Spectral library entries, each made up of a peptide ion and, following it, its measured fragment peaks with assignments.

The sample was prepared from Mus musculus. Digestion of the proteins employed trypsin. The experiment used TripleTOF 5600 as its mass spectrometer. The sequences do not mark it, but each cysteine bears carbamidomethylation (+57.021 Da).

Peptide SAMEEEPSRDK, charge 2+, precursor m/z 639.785
131.077  10 / 147.110  10 / 159.074  5 = b2+ / 233.104  6 / 241.083  5 / 244.105  5 / 245.100  8 / 261.091  33 = internal ME
262.117  4 = a3+ / 270.116  6 / 288.115  5 / 290.114  10 = b3+ / 354.153  6 / 359.203  5 / 371.190  5 / 374.137  5
388.132  6 = internal EEE / 389.160  5 / 474.231  15 / 483.161  5 / 486.219  10 = y8-H2O++ / 495.212  8 / 505.230  6 / 548.207  15 = b5+
551.733  10 / 560.748  41 = y9++ / 584.312  8 = y5-H2O+ / 585.303  15 = y5-NH3+ / 596.274  10 = y10++ / 602.323  100 = y5+ / 677.256  13 = b6+ / 713.333  23
714.318  6 / 731.369  54 = y6+ / 825.346  8 / 842.396  24 = y7-H2O+ / 860.406  92 = y7+ / 907.396  5 / 971.420  14 / 989.460  66 = y8+
1005.385  5 / 1035.444  5 / 1060.412  5 / 1084.436  5 / 1102.479  5 = y9-H2O+ / 1120.485  38 = y9+ / 1132.467  8 = b10+ / 1260.572  26
How sure: very strong, 99%